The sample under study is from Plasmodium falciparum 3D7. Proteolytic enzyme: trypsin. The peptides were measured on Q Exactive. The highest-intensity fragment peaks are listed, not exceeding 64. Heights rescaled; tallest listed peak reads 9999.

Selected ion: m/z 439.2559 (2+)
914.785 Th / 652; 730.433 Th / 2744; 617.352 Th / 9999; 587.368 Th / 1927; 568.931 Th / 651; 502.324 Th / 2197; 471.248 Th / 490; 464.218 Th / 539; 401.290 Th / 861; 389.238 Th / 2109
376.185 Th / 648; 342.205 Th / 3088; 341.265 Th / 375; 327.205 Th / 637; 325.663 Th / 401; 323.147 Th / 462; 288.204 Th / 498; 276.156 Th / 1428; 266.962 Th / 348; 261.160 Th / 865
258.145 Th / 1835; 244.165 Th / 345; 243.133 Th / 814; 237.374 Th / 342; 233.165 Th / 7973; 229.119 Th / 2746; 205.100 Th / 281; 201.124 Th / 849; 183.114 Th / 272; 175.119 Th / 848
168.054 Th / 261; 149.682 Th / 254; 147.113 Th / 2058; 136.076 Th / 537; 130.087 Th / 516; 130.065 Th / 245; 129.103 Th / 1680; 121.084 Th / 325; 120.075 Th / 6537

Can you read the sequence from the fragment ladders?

The 2+ precursor at m/z 439.2559 corresponds to a neutral mass of 876.497 Da.

Beginning at water plus a proton (19.018), read the y ions from the C-terminus:
y1 147.113: +128.095 = K
y2 276.156: +129.043 = E
y3 389.238: +113.082 = L/I
y4 502.324: +113.086 = L/I
y5 617.352: +115.028 = D
y6 730.433: +113.081 = L/I
Last y ion to whole peptide (MH+): 147.07 = F

b fragments, read from the N-terminus, starting with one proton (1.007):
b2 261.160: +260.153 = possibly F + L/I
b3 376.185: +115.025 = D

The matching sequence is FLDILEK, which has a calculated mass of 876.496 Da. The mass differences alone cannot distinguish L from I.

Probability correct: 0.99
Ions assigned: 617.352 is y5, 233.165 is a2, 342.205 is internal LDI, 229.119 is internal LD, 730.433 is y6, 502.324 is y4, 389.238 is y3, 147.113 is y1, 258.145 is y2-H2O, 129.103 is y1-H2O, 276.156 is y2, 261.160 is b2, 201.124 is internal LD-CO, 243.133 is internal LE, 376.185 is b3, 130.087 is y1-NH3, 471.248 is internal DILE